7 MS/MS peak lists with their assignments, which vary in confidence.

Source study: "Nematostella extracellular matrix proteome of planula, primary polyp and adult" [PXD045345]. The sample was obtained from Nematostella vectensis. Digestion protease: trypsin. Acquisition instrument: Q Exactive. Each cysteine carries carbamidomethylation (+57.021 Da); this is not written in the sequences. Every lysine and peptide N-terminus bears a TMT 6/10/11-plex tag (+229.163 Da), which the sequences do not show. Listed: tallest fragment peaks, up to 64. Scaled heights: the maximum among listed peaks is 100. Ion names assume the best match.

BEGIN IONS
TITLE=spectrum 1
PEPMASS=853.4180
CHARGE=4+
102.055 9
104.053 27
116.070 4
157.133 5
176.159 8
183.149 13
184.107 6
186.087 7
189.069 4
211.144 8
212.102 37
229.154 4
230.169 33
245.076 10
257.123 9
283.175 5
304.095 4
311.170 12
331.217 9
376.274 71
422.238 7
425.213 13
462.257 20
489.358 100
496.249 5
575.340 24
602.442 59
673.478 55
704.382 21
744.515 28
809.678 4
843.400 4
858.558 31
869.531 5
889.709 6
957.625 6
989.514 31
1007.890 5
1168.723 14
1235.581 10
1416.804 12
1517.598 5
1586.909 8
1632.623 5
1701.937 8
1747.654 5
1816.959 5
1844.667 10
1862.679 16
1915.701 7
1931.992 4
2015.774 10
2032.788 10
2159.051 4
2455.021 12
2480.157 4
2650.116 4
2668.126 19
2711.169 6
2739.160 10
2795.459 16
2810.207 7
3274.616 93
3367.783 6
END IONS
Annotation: 376.274 y1; 489.358 y2; 602.442 y3; 673.478 y4; 744.515 y5; 858.558 y6; 957.625 y7; 1168.723 y9; 1816.959 y15; 1931.992 y16; 331.217 b1; 462.257 b2; 575.340 b3; 704.382 b4; 989.514 b7; 1235.581 b9; 1747.654 b13; 1862.679 b14; 2032.788 b16; 2159.051 y18-NH3; 1844.667 b14-H2O; 1915.701 b15-H2O; 2650.116 b22-NH3; 183.149 PL-CO internal; 184.107 PN-CO internal; 186.087 NA internal; 189.069 GM internal; 211.144 PL internal; 212.102 PN internal; 245.076 ED internal; 257.123 NAA internal; 304.095 GMD internal; 311.170 PNV internal; 422.238 PLPN internal; 425.213 PNVN internal; 496.249 PNVNA internal; 102.055 imm. E; 104.053 imm. M; 230.169 whole tag
Peptide: TMLEDLGMDEDDDDAVPLPNVNAAILK plus a potassium ion in place of a proton (+37.956 Da), site not determined
Confidence in the match: 90%
Also possible: nothing close

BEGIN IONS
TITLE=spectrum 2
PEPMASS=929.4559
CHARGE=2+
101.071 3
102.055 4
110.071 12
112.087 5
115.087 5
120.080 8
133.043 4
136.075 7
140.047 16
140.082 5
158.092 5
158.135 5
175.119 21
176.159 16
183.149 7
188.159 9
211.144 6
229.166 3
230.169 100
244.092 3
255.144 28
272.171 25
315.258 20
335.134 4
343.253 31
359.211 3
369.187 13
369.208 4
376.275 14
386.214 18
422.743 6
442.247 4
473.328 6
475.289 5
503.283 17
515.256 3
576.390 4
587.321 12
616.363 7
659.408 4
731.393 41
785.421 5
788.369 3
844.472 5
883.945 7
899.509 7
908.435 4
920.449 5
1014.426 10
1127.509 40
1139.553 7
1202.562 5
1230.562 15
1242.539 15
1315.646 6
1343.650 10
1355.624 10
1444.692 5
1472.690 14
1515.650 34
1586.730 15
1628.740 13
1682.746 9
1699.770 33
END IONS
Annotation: 175.119 y1; 272.171 y2; 386.214 y3; 515.256 y4; 788.369 y6; 1014.426 y8; 1127.509 y9; 1242.539 y10; 1355.624 y11; 1515.650 y12; 343.253 b1; 503.283 b2; 616.363 b3; 731.393 b4; 844.472 b5; 1230.562 b8; 1343.650 b9; 1472.690 b10; 1586.730 b11; 158.092 y1-NH3; 255.144 y2-NH3; 369.187 y3-NH3; 315.258 a1; 475.289 a2; 1202.562 a8; 1315.646 a9; 1444.692 a10; 920.449 precursor-H2O^2+; 244.092 EN internal; 102.055 imm. E; 112.087 imm. R-NH3; 133.043 imm. C(cam); 230.169 whole tag
Peptide: LCLDIN[-17.0265]ECLENPR
Confidence in the match: 75%
Also possible: nothing close

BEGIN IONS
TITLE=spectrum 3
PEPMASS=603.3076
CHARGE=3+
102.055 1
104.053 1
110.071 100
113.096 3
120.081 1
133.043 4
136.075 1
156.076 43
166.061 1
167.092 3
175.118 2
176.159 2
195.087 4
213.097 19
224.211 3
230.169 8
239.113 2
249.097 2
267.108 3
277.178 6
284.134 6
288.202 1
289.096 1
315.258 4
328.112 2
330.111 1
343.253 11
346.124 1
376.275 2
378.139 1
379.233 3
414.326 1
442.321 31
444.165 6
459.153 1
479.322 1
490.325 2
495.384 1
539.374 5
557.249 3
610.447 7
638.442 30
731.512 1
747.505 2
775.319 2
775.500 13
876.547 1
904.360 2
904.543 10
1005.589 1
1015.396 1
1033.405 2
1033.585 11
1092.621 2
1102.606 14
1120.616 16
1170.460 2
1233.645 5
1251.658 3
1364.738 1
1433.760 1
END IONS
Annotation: 156.076 y1; 213.097 y2; 284.134 y3; 444.165 y4; 557.249 y5; 775.319 y7; 904.360 y8; 1033.405 y9; 1170.460 y10; 343.253 b1; 442.321 b2; 539.374 b3; 638.442 b4; 775.500 b5; 904.543 b6; 1033.585 b7; 1120.616 b8; 1251.658 b9; 1364.738 b10; 195.087 y2-H2O; 1015.396 y9-H2O; 1102.606 b8-H2O; 1233.645 b9-H2O; 315.258 a1; 414.326 a2; 610.447 a4; 747.505 a5; 876.547 a6; 1005.589 a7; 1092.621 a8; 239.113 HE-CO internal; 249.097 HE-H2O internal; 267.108 HE internal; 289.096 CAG internal; 328.112 EES-H2O internal; 346.124 EES internal; 102.055 imm. E; 104.053 imm. M; 110.071 imm. H; 133.043 imm. C(cam); 230.169 whole tag
Peptide: LVPVHEESMLCAGH
Confidence in the match: 99%
Also possible: nothing close
Formula: C75[13C]4H127N20[15N]O23S2
Calculated monoisotopic mass: 1806.8960 Da
Precursor error: +2.8 ppm
Order not fixed by the main ion series: none

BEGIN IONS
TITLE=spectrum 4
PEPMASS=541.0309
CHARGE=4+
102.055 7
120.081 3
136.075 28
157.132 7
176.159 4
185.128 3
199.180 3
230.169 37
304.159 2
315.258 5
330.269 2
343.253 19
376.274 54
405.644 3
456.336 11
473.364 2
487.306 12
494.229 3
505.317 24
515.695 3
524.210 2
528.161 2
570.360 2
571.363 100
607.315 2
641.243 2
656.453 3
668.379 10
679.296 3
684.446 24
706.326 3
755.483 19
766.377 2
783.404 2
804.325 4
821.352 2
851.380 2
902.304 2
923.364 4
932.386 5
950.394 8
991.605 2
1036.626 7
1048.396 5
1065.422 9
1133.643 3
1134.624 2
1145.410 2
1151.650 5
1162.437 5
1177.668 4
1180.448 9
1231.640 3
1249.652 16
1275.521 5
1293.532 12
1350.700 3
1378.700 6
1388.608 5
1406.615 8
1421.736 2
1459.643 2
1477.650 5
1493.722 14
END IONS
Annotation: 376.274 y1; 505.317 y2; 668.379 y3; 783.404 y4; 950.394 y5; 1065.422 y6; 1180.448 y7; 1293.532 y8; 1406.615 y9; 1477.650 y10; 343.253 b1; 456.336 b2; 571.363 b3; 684.446 b4; 755.483 b5; 1378.700 b10; 1493.722 b11; 487.306 y2-H2O; 766.377 y4-NH3; 932.386 y5-H2O; 1048.396 y6-NH3; 524.210 y6-H2O^2+; 1162.437 y7-H2O; 1275.521 y8-H2O; 1388.608 y9-H2O; 1459.643 y10-H2O; 315.258 a1; 656.453 a4; 1350.700 a10; 157.132 IA-CO internal; 185.128 IA internal; 102.055 imm. E; 136.075 imm. Y; 230.169 whole tag
Peptide: IIDIAIIDDEDYEK plus a calcium ion in place of two protons (+37.947 Da), site not determined
Confidence in the match: 90%
Also possible: nothing close

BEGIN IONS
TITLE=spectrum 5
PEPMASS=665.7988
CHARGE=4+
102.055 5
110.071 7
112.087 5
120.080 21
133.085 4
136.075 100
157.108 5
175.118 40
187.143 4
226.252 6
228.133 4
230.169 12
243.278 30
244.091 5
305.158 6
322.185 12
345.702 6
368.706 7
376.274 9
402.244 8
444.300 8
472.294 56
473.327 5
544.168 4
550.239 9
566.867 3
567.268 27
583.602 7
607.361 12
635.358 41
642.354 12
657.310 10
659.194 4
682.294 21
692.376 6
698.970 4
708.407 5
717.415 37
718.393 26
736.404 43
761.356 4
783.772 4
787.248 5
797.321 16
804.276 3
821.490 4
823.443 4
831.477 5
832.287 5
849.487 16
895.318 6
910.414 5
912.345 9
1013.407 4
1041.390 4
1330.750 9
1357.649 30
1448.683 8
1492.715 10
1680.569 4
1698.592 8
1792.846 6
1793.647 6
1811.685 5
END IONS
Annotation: 175.118 y1; 322.185 y2; 567.268 y4; 682.294 y5; 797.321 y6; 912.345 y7; 1041.390 y8; 1698.592 y13; 1811.685 y14; 1013.407 y16^2+; 472.294 b2; 635.358 b3; 736.404 b4; 849.487 b5; 1357.649 b9; 157.108 y1-H2O; 305.158 y2-NH3; 550.239 y4-NH3; 895.318 y7-NH3; 783.772 y12-H2O^2+; 718.393 b4-H2O; 831.477 b5-H2O; 444.300 a2; 607.361 a3; 708.407 a4; 821.490 a5; 228.133 LN internal; 102.055 imm. E; 112.087 imm. R-NH3; 120.080 imm. F; 136.075 imm. Y; 230.169 whole tag
Peptide: ELYTLLNENYVEDDDNMFR, carrying a potassium ion in place of a proton (+37.956 Da) at an undetermined site
Confidence in the match: 90%
Also possible: nothing close

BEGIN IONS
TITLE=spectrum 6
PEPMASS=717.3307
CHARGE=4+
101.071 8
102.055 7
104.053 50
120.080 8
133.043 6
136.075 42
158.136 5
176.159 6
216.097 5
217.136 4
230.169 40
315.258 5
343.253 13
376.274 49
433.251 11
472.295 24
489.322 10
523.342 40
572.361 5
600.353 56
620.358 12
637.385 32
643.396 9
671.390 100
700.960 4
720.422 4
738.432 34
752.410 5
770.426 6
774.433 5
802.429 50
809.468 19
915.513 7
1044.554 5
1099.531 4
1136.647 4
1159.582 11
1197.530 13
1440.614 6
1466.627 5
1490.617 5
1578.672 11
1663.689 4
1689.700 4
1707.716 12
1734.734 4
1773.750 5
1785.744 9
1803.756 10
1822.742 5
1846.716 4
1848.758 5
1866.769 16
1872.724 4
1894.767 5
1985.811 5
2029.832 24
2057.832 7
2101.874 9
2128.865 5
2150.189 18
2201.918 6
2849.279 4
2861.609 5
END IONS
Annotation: 376.274 y1; 523.342 y2; 637.385 y3; 738.432 y4; 809.468 y5; 1707.716 y12; 1822.742 y13; 343.253 b1; 472.295 b2; 600.353 b3; 671.390 b4; 802.429 b5; 915.513 b6; 1044.554 b7; 1159.582 b8; 1734.734 b13; 1894.767 b14; 2057.832 b15; 2128.865 b16; 620.358 y3-NH3; 720.422 y4-H2O; 1689.700 y12-H2O; 1466.627 b11-H2O; 315.258 a1; 572.361 a3; 643.396 a4; 774.433 a5; 1866.769 a14; 2029.832 a15; 216.097 TN internal; 101.071 imm. Q; 102.055 imm. E; 104.053 imm. M; 120.080 imm. F; 133.043 imm. C(cam); 136.075 imm. Y; 230.169 whole tag
Peptide: IEQAMIEDEGTYSCYATNFK with a calcium ion in place of two protons (+37.947 Da); the site is not settled
Confidence in the match: 90%
Also possible: nothing close

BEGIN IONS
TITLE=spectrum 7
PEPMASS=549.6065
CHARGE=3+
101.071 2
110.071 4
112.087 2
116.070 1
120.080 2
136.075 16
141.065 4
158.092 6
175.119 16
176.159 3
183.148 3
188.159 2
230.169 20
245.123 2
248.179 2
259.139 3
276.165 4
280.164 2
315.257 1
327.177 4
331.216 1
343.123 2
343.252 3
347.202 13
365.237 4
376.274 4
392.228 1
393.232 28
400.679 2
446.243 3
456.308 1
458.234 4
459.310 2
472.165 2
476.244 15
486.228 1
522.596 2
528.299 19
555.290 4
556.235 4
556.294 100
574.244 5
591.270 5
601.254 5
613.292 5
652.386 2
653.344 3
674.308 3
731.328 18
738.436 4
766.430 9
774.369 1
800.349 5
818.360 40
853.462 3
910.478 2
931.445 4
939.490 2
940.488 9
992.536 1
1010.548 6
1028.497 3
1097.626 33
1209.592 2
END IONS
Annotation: 175.119 y1; 276.165 y2; 347.202 y3; 476.244 y4; 591.270 y5; 393.232 b1; 556.294 b2; 653.344 b3; 766.430 b4; 158.092 y1-NH3; 259.139 y2-NH3; 458.234 y4-H2O; 574.244 y5-NH3; 365.237 a1; 528.299 a2; 738.436 a4; 112.087 imm. R-NH3; 136.075 imm. Y; 230.169 whole tag
Peptide: YYPLTGMDEATR selected as M+1
Confidence in the match: 99%
Also possible: nothing close
Formula: C70[13C]4H113N16[15N]O23S
Calculated monoisotopic mass: 1644.8020 Da
Order not fixed by the main ion series: T5-M7